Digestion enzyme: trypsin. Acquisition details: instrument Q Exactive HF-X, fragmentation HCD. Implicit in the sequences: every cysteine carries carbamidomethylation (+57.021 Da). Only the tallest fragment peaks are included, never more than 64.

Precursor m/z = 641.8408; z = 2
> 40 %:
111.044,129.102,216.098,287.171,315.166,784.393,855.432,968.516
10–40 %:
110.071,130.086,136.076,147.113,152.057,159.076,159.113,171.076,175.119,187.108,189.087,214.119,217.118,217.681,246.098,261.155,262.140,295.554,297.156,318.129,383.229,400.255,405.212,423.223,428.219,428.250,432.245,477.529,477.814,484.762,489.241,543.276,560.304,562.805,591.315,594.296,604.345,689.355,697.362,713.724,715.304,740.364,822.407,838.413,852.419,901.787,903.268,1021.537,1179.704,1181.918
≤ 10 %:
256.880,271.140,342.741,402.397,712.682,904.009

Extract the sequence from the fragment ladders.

The uncharged mass of the precursor at m/z 641.8408 (2+) is 1281.667 Da.

The y series goes from the C-terminus, and its starting value is water plus a proton (19.018):
y1 147.113: +128.095 = K
y2 262.140: +115.027 = D
y4 432.245: +170.105 = a mass that would fit A + V, or G + L/I
y5 560.304: +128.059 = Q
y6 697.362: +137.058 = H
y7 784.393: +87.031 = S
y8 855.432: +71.039 = A
y9 968.516: +113.084 = L/I
From the final y ion to the whole peptide (MH+): 314.16 = a mass that would fit K + W

b ladder, read from the N-terminal end, beginning with a proton (1.007):
b2 159.076: +158.069 = a mass that would fit A + S, or G + T
b3 216.098: +57.022 = G
b4 315.166: +99.068 = V
b5 428.250: +113.084 = L/I
b? 1021.537: +593.287 = a gap (residues unknown)
How far from the last b ion to MH+ minus water? 243.13 = a mass that would fit D + K, or R + S

Sequence with mass gaps: <158.069>GVLASHQ<170.105>DK. Leu and Ile weigh the same, so both are written L.

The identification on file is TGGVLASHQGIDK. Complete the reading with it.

158.069 = TG (calculated 158.069)
170.105 = GI (calculated 170.106)
Total: 1281.668 Da calculated, 1281.667 Da from the precursor.

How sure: secure, 99%
Interpreted peaks: y1+ (147.113), y2+ (262.140), y4+ (432.245), y5+ (560.304), y6+ (697.362), y7+ (784.393), y8+ (855.432), y8++ (428.219), y9+ (968.516), y9++ (484.762), y11++ (562.805), y12++ (591.315), b2+ (159.076), b3+ (216.098), b4+ (315.166), b5+ (428.250), b11+ (1021.537), y1-H2O+ (129.102), y1-NH3+ (130.086), y5-NH3+ (543.276), y8-NH3+ (838.413), b4-H2O+ (297.156), a4+ (287.171), a5+ (400.255), int. GGV (214.119), Imm-H (110.071)